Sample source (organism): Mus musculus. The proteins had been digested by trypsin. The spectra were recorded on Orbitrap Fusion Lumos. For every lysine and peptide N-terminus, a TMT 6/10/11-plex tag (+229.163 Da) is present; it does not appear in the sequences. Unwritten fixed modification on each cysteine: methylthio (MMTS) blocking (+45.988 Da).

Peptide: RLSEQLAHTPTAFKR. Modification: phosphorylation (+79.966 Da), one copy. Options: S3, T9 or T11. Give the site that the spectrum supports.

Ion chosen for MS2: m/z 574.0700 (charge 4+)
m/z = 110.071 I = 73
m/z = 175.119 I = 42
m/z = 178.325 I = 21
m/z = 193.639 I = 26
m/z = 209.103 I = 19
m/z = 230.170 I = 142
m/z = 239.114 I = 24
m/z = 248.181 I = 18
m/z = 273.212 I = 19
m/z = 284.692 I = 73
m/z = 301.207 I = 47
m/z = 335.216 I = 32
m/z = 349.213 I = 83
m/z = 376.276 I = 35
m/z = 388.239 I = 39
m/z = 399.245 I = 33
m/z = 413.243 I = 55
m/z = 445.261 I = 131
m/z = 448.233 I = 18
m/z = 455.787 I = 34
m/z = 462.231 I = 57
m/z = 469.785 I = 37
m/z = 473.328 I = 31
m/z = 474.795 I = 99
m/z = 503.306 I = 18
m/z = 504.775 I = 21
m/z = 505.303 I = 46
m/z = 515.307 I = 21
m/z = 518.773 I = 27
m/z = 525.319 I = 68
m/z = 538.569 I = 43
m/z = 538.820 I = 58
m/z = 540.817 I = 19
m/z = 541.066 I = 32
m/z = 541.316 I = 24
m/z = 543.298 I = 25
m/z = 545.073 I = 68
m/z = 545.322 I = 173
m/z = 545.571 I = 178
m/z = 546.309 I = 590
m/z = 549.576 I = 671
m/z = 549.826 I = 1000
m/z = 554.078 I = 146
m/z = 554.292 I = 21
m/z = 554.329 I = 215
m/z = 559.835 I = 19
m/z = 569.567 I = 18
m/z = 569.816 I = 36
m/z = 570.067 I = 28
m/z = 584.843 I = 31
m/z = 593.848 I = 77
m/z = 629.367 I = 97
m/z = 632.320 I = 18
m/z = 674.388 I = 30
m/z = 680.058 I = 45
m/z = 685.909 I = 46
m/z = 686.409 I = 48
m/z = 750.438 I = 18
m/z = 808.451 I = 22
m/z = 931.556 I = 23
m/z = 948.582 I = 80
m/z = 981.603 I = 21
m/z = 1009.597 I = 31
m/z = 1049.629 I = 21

Supporting ion data: y7++ at 525.319, y8++ at 593.848 and y9++ at 629.367. Fit: S3, not T9. y6++ at 474.795, y9++ at 629.367 and y6 at 948.582: consistent with S3, not with T11. The position is S3, as in RLS[+79.9663]EQLAHTPTAFKR.

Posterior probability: 99%
Fragment matches: Imm-H = 110.071, y1 = 175.119, b1++ = 193.639, cleaved tag = 230.170, b3-H3PO4++ = 284.692, b4-H3PO4++ = 349.213, b5-H3PO4++ = 413.243, b5++ = 462.231, b6-H3PO4++ = 469.785, y6++ = 474.795, b7-H3PO4++ = 505.303, b6++ = 518.773, y7++ = 525.319, p-H3PO4++++ = 549.576, p-H3PO4++++ iso1 = 549.826, b7++ = 554.292, p-H2O++++ = 569.567, p-NH3++++ = 569.816, p-NH3++++ iso1 = 570.067, y8-H2O++ = 584.843, y8++ = 593.848, y9++ = 629.367, y10++ = 685.909, y10++ iso1 = 686.409, y6-NH3 = 931.556, y6 = 948.582, b7-H3PO4 = 1009.597, y7 = 1049.629